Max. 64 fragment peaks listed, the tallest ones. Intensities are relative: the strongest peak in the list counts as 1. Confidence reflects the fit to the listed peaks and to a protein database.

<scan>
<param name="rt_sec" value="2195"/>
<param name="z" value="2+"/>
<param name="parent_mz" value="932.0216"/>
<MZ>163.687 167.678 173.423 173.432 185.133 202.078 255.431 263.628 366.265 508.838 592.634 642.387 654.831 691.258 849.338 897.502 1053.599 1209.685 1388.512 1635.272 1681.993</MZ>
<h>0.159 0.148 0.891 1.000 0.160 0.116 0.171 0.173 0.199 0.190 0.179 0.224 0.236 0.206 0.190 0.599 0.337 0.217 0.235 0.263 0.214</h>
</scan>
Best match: VQAGNLAGVGVPSAPSTPLK
How sure: toss-up, 60%
Runners-up: none in contention
Measured neutral mass: 1862.029 Da
What each peak is: 642.387 (y6), 897.502 (y9), 1053.599 (y11), 1209.685 (y13)

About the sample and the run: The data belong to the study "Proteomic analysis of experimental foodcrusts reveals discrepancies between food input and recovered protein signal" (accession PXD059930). Salmon, beef fat and beetroot were mixed in 20% steps (21 mixtures), cooked repeatedly in ceramic vessels and the charred foodcrust was sampled after the 1st, 5th and 9th cooking and after 52 days of burial. Proteomics tested how well the recovered proteins reflect the food input. This deposit holds a few food reference runs and a foodcrust run. Proteins were digested with trypsin. MS instrument: Orbitrap Fusion | fragmentation: HCD.